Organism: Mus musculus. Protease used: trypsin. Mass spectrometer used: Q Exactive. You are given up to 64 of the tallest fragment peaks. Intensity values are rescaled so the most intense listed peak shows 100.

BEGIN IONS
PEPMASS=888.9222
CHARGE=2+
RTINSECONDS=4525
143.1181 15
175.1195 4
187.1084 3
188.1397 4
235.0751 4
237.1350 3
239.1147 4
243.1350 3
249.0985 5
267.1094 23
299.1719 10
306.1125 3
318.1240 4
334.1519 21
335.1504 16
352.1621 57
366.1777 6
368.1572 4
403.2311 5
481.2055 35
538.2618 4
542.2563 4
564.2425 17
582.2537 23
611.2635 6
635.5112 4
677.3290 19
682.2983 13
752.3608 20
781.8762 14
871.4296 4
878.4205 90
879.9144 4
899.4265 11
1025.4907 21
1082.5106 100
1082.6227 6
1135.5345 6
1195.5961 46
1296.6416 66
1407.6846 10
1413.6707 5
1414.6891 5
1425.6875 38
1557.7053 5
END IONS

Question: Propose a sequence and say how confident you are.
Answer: DVHETLGFPVAFEC(cam)R, firm

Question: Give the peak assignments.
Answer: y(9) 1082.51; y(7) 878.42; y(11) 1296.64; b(3) 352.16; y(10) 1195.60; y(12) 1425.69; b(4) 481.21; b(5) 582.25; int. HE 267.11; b(3)-H2O 334.15; y(8) 1025.49; b(7) 752.36; b(6)-H2O 677.33; b(5)-H2O 564.24; y(2) 335.15; y(13)++ 781.88; y(5) 682.30; b(8) 899.43; y(12)-H2O 1407.68; int. VHE 366.18; y(4) 611.26; int. HE-H2O 249.10; a(8) 871.43; parent-H2O++ 879.91; y(2)-NH3 318.12; int. HET 368.16; y(1) 175.12; int. HE-CO 239.11; int. VH 237.14; a(2) 187.11

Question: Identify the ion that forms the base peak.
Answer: The ion observed at m/z 1082.5106 is y(9). It represents the last 9 residues (GFPVAFECR), charge 1+.

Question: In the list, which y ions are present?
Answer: y1, y2, y4, y5, y7, y8, y9, y10, y11, y12 and y13.